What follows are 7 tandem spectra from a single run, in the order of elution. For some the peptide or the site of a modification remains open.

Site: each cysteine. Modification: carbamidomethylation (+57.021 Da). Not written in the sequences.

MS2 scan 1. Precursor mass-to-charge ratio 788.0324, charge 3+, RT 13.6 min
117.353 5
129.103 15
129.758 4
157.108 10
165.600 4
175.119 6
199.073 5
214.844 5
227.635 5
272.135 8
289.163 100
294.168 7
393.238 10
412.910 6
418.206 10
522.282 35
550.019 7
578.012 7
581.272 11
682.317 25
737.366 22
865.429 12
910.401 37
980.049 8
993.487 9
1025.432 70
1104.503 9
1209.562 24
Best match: RHVETNQQSEKDNNTYENR (confidence 99%)
Explained peaks:
117.353 5 unknown
129.103 15 unknown
129.758 4 unknown
157.108 10 y1-H2O
165.600 4 unknown
175.119 6 y1
199.073 5 unknown
214.844 5 unknown
227.635 5 unknown
272.135 8 y2-NH3
289.163 100 y2
294.168 7 b2
393.238 10 b3
412.910 6 unknown
418.206 10 y3
522.282 35 b4
550.019 7 unknown
578.012 7 unknown
581.272 11 y4
682.317 25 y5
737.366 22 b6
865.429 12 b7
910.401 37 y7
980.049 8 unknown
993.487 9 b8
1025.432 70 y8
1104.503 9 unknown
1209.562 24 b10

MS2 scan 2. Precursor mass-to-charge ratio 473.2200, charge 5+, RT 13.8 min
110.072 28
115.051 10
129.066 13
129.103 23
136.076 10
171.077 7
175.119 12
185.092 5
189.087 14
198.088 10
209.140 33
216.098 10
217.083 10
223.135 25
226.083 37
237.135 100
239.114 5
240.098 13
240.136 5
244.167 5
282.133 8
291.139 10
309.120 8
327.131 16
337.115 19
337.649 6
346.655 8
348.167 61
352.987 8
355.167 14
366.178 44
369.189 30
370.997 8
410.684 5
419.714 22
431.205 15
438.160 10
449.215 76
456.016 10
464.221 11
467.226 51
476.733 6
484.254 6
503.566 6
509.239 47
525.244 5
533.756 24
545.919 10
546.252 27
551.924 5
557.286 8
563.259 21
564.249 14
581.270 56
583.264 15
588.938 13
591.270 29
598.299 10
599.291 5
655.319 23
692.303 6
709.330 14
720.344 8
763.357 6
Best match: HVETNQQSEKDNNTYENRR (confidence 90%)
Explained peaks:
110.072 28 Imm-H
115.051 10 unknown
129.066 13 unknown
129.103 23 unknown
136.076 10 Imm-Y
171.077 7 unknown
175.119 12 y1
185.092 5 unknown
189.087 14 int. SE-CO
198.088 10 int. TN-H2O
209.140 33 a2
216.098 10 int. TN
217.083 10 int. SE
223.135 25 y3 2+
226.083 37 unknown
237.135 100 b2
239.114 5 unknown
240.098 13 unknown
240.136 5 unknown
244.167 5 unknown
282.133 8 b5-H2O 2+
291.139 10 b5 2+
309.120 8 unknown
327.131 16 unknown
337.115 19 unknown
337.649 6 unknown
346.655 8 b6-NH3 2+
348.167 61 b3-H2O
352.987 8 unknown
355.167 14 b6 2+
366.178 44 b3
369.189 30 y5 2+
370.997 8 unknown
410.684 5 b7-NH3 2+
419.714 22 y6 2+
431.205 15 unknown
438.160 10 unknown
449.215 76 b4-H2O
456.016 10 unknown
464.221 11 unknown
467.226 51 b4
476.733 6 y7 2+
484.254 6 unknown
503.566 6 unknown
509.239 47 y12 3+
525.244 5 y8-NH3 2+
533.756 24 y8 2+
545.919 10 unknown
546.252 27 unknown
551.924 5 y13 3+
557.286 8 y4-NH3
563.259 21 b5-H2O
564.249 14 unknown
581.270 56 b5
583.264 15 unknown
588.938 13 unknown
591.270 29 unknown
598.299 10 unknown
599.291 5 unknown
655.319 23 y10 2+
692.303 6 b6-NH3
709.330 14 b6
720.344 8 y5-NH3
763.357 6 y12 2+

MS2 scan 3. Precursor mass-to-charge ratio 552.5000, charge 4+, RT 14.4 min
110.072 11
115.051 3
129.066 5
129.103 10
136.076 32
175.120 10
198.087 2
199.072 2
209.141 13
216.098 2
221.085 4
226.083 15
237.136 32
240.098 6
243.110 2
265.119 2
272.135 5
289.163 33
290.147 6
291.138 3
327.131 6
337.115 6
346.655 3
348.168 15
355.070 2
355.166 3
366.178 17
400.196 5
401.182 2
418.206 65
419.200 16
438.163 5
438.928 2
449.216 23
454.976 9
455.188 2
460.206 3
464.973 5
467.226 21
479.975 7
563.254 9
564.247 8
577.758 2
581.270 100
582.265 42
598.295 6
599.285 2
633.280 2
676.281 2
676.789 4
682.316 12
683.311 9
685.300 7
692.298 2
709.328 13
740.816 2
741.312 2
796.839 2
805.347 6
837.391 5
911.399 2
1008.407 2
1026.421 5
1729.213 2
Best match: HVETNQQSEKDN(deam)NTYENR (confidence 55%); alternatively HVETNQQSEKDNN(deam)TYENR (confidence 25%); alternatively HVETNQQSEKDNNTYENR via the M+1 peak (confidence 10%)
Explained peaks for the leading candidate:
110.072 11 Imm-H
115.051 3 unknown
129.066 5 unknown
129.103 10 unknown
136.076 32 Imm-Y
175.120 10 y1
198.087 2 int. TN-H2O
199.072 2 unknown
209.141 13 a2
216.098 2 int. TN
221.085 4 unknown
226.083 15 unknown
237.136 32 b2
240.098 6 unknown
243.110 2 int. NQ
265.119 2 int. TY
272.135 5 y2-NH3
289.163 33 y2
290.147 6 unknown
291.138 3 b5 2+
327.131 6 unknown
337.115 6 unknown
346.655 3 b6-NH3 2+
348.168 15 b3-H2O
355.070 2 unknown
355.166 3 b6 2+
366.178 17 b3
400.196 5 y3-H2O
401.182 2 y3-NH3
418.206 65 y3
419.200 16 b7 2+
438.163 5 unknown
438.928 2 unknown
449.216 23 b4-H2O
454.976 9 unknown
455.188 2 unknown
460.206 3 int. SEKD
464.973 5 unknown
467.226 21 b4
479.975 7 unknown
563.254 9 b5-H2O
564.247 8 b5-NH3
577.758 2 y9 2+
581.270 100 b5
582.265 42 unknown
598.295 6 unknown
599.285 2 unknown
633.280 2 y10-H2O 2+
676.281 2 unknown
676.789 4 y11-H2O 2+
682.316 12 y5
683.311 9 unknown
685.300 7 unknown
692.298 2 b6-NH3
709.328 13 b6
740.816 2 y12-H2O 2+
741.312 2 y12-NH3 2+
796.839 2 unknown
805.347 6 b14-NH3 2+
837.391 5 b7
911.399 2 y7
1008.407 2 y8-H2O
1026.421 5 y8
1729.213 2 unknown

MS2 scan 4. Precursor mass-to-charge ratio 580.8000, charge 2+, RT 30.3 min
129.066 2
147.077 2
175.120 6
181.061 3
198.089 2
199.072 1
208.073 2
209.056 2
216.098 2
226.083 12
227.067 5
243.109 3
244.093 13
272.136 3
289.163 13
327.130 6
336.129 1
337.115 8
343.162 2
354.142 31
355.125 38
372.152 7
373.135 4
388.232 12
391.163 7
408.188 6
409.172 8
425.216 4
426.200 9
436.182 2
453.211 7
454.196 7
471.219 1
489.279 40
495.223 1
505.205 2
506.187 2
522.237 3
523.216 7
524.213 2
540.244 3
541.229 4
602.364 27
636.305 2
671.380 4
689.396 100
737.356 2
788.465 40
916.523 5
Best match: ENQVSLTVNR via the M+1 peak (confidence 85%); alternatively something unlisted (confidence 15%)
Explained peaks:
129.066 2 unknown
147.077 2 unknown
175.120 6 y1
181.061 3 unknown
198.089 2 unknown
199.072 1 unknown
208.073 2 unknown
209.056 2 unknown
216.098 2 a2
226.083 12 b2-H2O
227.067 5 b2-NH3
243.109 3 int. NQ
244.093 13 b2
272.136 3 y2-NH3
289.163 13 y2
327.130 6 unknown
336.129 1 unknown
337.115 8 unknown
343.162 2 unknown
354.142 31 b3-H2O
355.125 38 b3-NH3
372.152 7 b3
373.135 4 unknown
388.232 12 y3
391.163 7 unknown
408.188 6 unknown
409.172 8 unknown
425.216 4 unknown
426.200 9 unknown
436.182 2 unknown
453.211 7 b4-H2O
454.196 7 b4-NH3
471.219 1 b4
489.279 40 y4
495.223 1 unknown
505.205 2 unknown
506.187 2 unknown
522.237 3 unknown
523.216 7 unknown
524.213 2 unknown
540.244 3 b5-H2O
541.229 4 b5-NH3
602.364 27 y5
636.305 2 unknown
671.380 4 y6-H2O
689.396 100 y6
737.356 2 unknown
788.465 40 y7
916.523 5 y8

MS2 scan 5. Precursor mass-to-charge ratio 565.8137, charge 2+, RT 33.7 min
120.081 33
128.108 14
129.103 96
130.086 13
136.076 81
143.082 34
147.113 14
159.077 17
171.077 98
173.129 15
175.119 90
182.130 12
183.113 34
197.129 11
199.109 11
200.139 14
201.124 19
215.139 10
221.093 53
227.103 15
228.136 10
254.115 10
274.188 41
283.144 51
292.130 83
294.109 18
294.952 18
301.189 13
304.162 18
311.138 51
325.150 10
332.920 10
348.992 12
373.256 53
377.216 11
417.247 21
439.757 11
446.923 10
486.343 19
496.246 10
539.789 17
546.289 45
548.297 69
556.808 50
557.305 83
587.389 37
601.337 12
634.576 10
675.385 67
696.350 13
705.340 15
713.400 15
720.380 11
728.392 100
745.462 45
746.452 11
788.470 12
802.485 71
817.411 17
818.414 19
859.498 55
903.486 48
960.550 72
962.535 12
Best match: (ac)-QTGGGTTLVVR (confidence 99%)
Explained peaks:
120.081 33 unknown
128.108 14 unknown
129.103 96 unknown
130.086 13 unknown
136.076 81 unknown
143.082 34 a1
147.113 14 unknown
159.077 17 unknown
171.077 98 b1
173.129 15 unknown
175.119 90 y1
182.130 12 unknown
183.113 34 unknown
197.129 11 unknown
199.109 11 unknown
200.139 14 unknown
201.124 19 unknown
215.139 10 unknown
221.093 53 unknown
227.103 15 unknown
228.136 10 unknown
254.115 10 b2-H2O
274.188 41 y2
283.144 51 unknown
292.130 83 unknown
294.109 18 unknown
294.952 18 unknown
301.189 13 unknown
304.162 18 unknown
311.138 51 b3-H2O
325.150 10 unknown
332.920 10 unknown
348.992 12 unknown
373.256 53 y3
377.216 11 unknown
417.247 21 unknown
439.757 11 unknown
446.923 10 unknown
486.343 19 y4
496.246 10 unknown
539.789 17 unknown
546.289 45 unknown
548.297 69 unknown
556.808 50 prec-H2O 2+
557.305 83 prec-NH3 2+
587.389 37 y5
601.337 12 unknown
634.576 10 unknown
675.385 67 unknown
696.350 13 unknown
705.340 15 unknown
713.400 15 unknown
720.380 11 unknown
728.392 100 unknown
745.462 45 y7
746.452 11 unknown
788.470 12 unknown
802.485 71 y8
817.411 17 unknown
818.414 19 unknown
859.498 55 y9
903.486 48 unknown
960.550 72 y10
962.535 12 unknown

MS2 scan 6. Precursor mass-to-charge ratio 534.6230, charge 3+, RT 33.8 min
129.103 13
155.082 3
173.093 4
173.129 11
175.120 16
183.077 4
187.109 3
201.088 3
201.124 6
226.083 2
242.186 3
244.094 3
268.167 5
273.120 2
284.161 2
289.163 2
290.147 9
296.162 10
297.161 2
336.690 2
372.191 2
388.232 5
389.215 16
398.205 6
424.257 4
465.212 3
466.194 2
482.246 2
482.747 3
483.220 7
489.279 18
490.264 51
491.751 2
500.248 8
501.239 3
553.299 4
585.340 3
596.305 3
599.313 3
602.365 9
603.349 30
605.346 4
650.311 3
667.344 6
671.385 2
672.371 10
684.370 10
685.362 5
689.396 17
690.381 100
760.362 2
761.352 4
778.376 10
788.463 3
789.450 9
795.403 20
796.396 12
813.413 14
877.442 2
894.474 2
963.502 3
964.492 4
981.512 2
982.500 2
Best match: EALKENQVSLTVN(deam)R (confidence 99%)
Explained peaks:
129.103 13 unknown
155.082 3 unknown
173.093 4 a2
173.129 11 int. SL-CO
175.120 16 y1
183.077 4 b2-H2O
187.109 3 int. VS
201.088 3 b2
201.124 6 int. SL
226.083 2 int. EN-H2O
242.186 3 int. LK
244.094 3 int. EN
268.167 5 unknown
273.120 2 y2-NH3
284.161 2 unknown
289.163 2 unknown
290.147 9 y2
296.162 10 b3-H2O
297.161 2 unknown
336.690 2 y6-H2O 2+
372.191 2 y3-NH3
388.232 5 unknown
389.215 16 y3
398.205 6 b7-H2O 2+
424.257 4 b4-H2O
465.212 3 unknown
466.194 2 unknown
482.246 2 unknown
482.747 3 unknown
483.220 7 unknown
489.279 18 unknown
490.264 51 y4
491.751 2 b9-NH3 2+
500.248 8 int. KENQ
501.239 3 unknown
553.299 4 b5-H2O
585.340 3 y5-H2O
596.305 3 unknown
599.313 3 unknown
602.365 9 unknown
603.349 30 y5
605.346 4 unknown
650.311 3 unknown
667.344 6 b6-H2O
671.385 2 unknown
672.371 10 y6-H2O
684.370 10 unknown
685.362 5 unknown
689.396 17 unknown
690.381 100 y6
760.362 2 unknown
761.352 4 unknown
778.376 10 unknown
788.463 3 unknown
789.450 9 y7
795.403 20 b7-H2O
796.396 12 unknown
813.413 14 b7
877.442 2 unknown
894.474 2 b8-H2O
963.502 3 unknown
964.492 4 unknown
981.512 2 b9-H2O
982.500 2 unknown

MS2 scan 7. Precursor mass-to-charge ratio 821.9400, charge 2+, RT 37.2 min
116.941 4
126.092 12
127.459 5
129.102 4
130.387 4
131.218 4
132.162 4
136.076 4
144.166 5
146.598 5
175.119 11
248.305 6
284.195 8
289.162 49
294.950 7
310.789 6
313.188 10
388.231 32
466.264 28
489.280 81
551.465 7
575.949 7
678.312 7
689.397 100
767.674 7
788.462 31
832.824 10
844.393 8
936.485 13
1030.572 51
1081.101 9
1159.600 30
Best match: (ac)-EALKENQVSLTVNR (confidence 90%)
Explained peaks:
116.941 4 unknown
126.092 12 unknown
127.459 5 unknown
129.102 4 unknown
130.387 4 unknown
131.218 4 unknown
132.162 4 unknown
136.076 4 unknown
144.166 5 unknown
146.598 5 unknown
175.119 11 y1
248.305 6 unknown
284.195 8 unknown
289.162 49 y2
294.950 7 unknown
310.789 6 unknown
313.188 10 unknown
388.231 32 y3
466.264 28 b4-H2O
489.280 81 y4
551.465 7 unknown
575.949 7 unknown
678.312 7 unknown
689.397 100 y6
767.674 7 unknown
788.462 31 y7
832.824 10 unknown
844.393 8 unknown
936.485 13 b8-H2O
1030.572 51 y9
1081.101 9 unknown
1159.600 30 y10

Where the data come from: The material is from Homo sapiens. Digestion of the proteins employed trypsin. For these spectra the fragmentation method was HCD.